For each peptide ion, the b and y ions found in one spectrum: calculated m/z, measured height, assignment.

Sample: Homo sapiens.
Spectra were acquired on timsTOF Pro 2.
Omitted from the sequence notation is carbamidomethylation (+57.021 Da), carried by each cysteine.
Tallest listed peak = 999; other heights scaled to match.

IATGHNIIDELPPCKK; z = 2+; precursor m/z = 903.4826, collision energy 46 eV
707.383;999 b7
935.495;583 b9
435.238;566 y3
629.344;483 y5
820.468;408 b8
480.257;383 b5
1177.621;275 b11
1099.582;191 y9
1326.709;75 y11

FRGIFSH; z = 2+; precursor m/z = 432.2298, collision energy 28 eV
708.383;999 b6
390.177;786 y3
304.177;549 b2
716.384;524 y6
474.282;508 b4
560.283;442 y5
243.109;393 y2
361.198;393 b3
621.351;328 b5

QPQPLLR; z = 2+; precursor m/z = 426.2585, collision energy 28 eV
626.398;999 y5
401.287;611 y3
677.398;576 b6
498.340;505 y4
723.451;141 y6

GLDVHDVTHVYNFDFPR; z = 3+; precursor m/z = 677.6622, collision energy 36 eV
487.738;999 b9^2
958.442;751 y7
537.272;743 b10^2
736.362;743 b7
534.267;683 y4
823.889;661 y13^2
648.312;639 y10^2
806.873;631 b14^2
637.294;608 b6
755.360;579 y12^2
419.240;503 y3
795.378;488 y6
837.410;451 b8
697.846;436 y11^2
522.267;421 b5
930.937;383 y15^2
675.826;376 b12^2
1057.510;338 y8
681.336;203 y5
974.469;150 b9

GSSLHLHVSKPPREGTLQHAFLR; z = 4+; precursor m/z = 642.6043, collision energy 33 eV
572.317;999 b11^2
643.367;812 y5
898.992;749 b17^2
523.791;718 b10^2
435.271;663 y3
761.418;617 y13^2
482.236;585 b5
868.981;554 y15^2
595.320;531 b6
732.379;531 b7
963.021;523 b18^2
712.891;515 y12^2
506.309;406 y4
831.447;328 b8
366.693;70 b7^2

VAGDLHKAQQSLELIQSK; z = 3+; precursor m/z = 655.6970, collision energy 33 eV
869.478;999 y15^2
624.838;831 b12^2
755.423;820 y13^2
917.530;799 y8
802.444;725 b15^2
362.203;694 y3
721.399;610 b7
1244.684;494 y11
456.245;442 b5
897.989;431 y16^2
830.498;421 y7
1048.553;421 b10
717.414;326 y6
1045.589;284 y9
588.372;263 y5

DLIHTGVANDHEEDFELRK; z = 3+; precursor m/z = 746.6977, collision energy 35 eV
948.945;999 y16^2
716.329;947 y11^2
936.479;670 y7
880.416;560 y15^2
601.794;537 y9^2
773.842;519 b14^2
229.118;508 b2
736.399;485 b7
751.847;439 y12^2
468.743;421 y7^2
637.330;416 b6
479.261;393 b4
801.381;375 y13^2
911.898;358 b16^2
968.440;347 b17^2
580.309;335 b5
651.807;318 b12^2
1005.487;312 y17^2
829.892;289 y14^2
587.286;283 b11^2
1036.506;271 b10
342.202;266 b3
545.341;266 y4
692.409;266 y5
1302.607;254 b12
921.479;173 b9
1065.521;162 y8

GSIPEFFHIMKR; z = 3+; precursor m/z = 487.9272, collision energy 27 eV
602.818;999 y9^2
554.292;634 y8^2
684.397;444 y5
416.237;320 y6^2
342.702;306 y5^2
489.771;283 y7^2
831.466;272 y6
631.309;261 b6
547.338;257 y4
434.254;253 y3
978.534;212 y7
258.145;201 b3
1204.630;183 y9
659.360;175 y10^2
1107.577;75 y8

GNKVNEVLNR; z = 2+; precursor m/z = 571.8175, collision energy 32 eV
744.400;999 y6
843.468;458 y7
513.278;259 b5
399.235;254 b4
300.167;244 b3
630.357;237 y5
971.563;223 y8
501.314;214 y4
402.246;166 y3
741.389;138 b7
642.321;133 b6
854.473;133 b8

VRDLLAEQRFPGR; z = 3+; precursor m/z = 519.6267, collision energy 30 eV
597.372;999 b5
541.309;969 b9^2
380.714;928 y6^2
593.838;919 y10^2
476.262;858 y4
614.844;656 b10^2
651.352;585 y11^2
668.409;585 b6
797.452;565 b7
632.363;474 y5

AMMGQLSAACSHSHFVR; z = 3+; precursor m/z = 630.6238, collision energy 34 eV
686.333;999 y12^2
778.873;972 y14^2
844.393;873 y15^2
750.362;467 y13^2
645.347;412 y5
629.791;401 y11^2
1029.468;280 y8
632.289;274 b6
558.315;269 y4
782.406;258 y6
1371.659;236 y12
1258.575;230 y11
869.438;198 y7
1100.505;187 y9
1171.542;154 y10

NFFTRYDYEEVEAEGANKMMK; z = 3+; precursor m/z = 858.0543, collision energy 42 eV
668.815;999 y12^2
683.291;776 b10^2
1365.575;526 b10
1156.022;392 y19^2
779.390;384 y7
979.470;303 y9
1107.489;98 b8

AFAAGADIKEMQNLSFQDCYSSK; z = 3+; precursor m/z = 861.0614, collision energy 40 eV
1234.541;999 y10
1121.457;895 y9
717.357;886 b8
887.356;869 y7
674.322;851 b13^2
418.208;825 b5
989.456;825 y16^2
644.271;799 y5
1182.036;791 y21^2
730.864;764 b14^2
1146.517;747 y20^2
1034.425;721 y8
1110.999;704 y19^2
561.232;695 y9^2
932.914;669 y15^2
321.177;660 y3
1174.520;660 b21^2
484.240;643 y4
804.345;617 y13^2
1046.969;608 y17^2
219.113;599 b2
604.273;582 b7
969.457;556 b18^2
489.246;530 b6
774.380;495 b15^2
759.298;469 y6
1082.488;426 y18^2
974.494;408 b10
1105.535;400 b11
361.187;374 b4
617.300;365 b12^2
1347.636;348 b13
1460.720;304 b14
1607.683;278 y13
290.150;261 b3
1348.584;156 y11
487.751;96 b10^2

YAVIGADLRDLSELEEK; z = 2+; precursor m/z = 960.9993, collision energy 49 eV
518.282;999 y4
959.531;868 b9
1346.680;820 y11
235.108;761 b2
1274.674;678 b12
405.198;654 y3
1403.717;654 b13
962.468;500 y8
647.325;464 y5
1474.738;452 y13
334.176;297 b3
504.282;214 b5